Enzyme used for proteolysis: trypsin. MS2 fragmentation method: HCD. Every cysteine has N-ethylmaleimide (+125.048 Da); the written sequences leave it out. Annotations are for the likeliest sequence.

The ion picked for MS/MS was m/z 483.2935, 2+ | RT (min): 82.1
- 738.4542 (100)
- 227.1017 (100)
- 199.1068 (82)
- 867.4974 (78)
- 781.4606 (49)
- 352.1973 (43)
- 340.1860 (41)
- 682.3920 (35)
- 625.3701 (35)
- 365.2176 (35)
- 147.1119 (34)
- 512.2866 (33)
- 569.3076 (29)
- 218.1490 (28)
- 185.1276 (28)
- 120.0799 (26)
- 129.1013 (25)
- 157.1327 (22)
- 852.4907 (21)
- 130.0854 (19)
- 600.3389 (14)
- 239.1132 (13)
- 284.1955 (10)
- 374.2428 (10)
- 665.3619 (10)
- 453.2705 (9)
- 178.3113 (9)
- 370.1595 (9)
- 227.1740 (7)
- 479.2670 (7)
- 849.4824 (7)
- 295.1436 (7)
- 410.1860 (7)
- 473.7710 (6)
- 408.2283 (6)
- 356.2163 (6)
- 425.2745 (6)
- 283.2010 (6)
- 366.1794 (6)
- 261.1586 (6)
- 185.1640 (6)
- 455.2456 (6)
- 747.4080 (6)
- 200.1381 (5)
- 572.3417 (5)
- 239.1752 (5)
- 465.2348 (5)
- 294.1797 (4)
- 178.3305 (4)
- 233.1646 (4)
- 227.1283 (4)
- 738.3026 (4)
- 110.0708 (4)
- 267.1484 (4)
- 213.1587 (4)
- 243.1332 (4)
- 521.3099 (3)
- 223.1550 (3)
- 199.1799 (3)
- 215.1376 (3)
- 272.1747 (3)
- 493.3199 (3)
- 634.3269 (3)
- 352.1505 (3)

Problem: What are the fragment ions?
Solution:
147.1119,y1
294.1797,y2
365.2176,y3
512.2866,y4
569.3076,y5
682.3920,y6
781.4606,y7
852.4907,y8
185.1276,b2
284.1955,b3
129.1013,y1-H2O
130.0854,y1-NH3
665.3619,y6-NH3
157.1327,a2
366.1794,int FAF
120.0799,immonium F

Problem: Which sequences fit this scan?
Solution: LAVLGFAFK
Assignment confidence: secure

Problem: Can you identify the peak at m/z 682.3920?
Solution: The peak at m/z 682.3920 belongs to y6, i.e. the last 6 residues (LGFAFK), charge 1+.

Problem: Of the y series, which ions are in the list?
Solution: y1, y2, y3, y4, y5, y6, y7 and y8.

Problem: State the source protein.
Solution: UDP-glucose 6-dehydrogenase (FGENESH: predicted gene_18.7, A0A061BIQ6, Rhodotorula toruloides), residues 337 to 345 (other genes whose proteins hold it: 1).

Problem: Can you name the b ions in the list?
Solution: b2 and b3.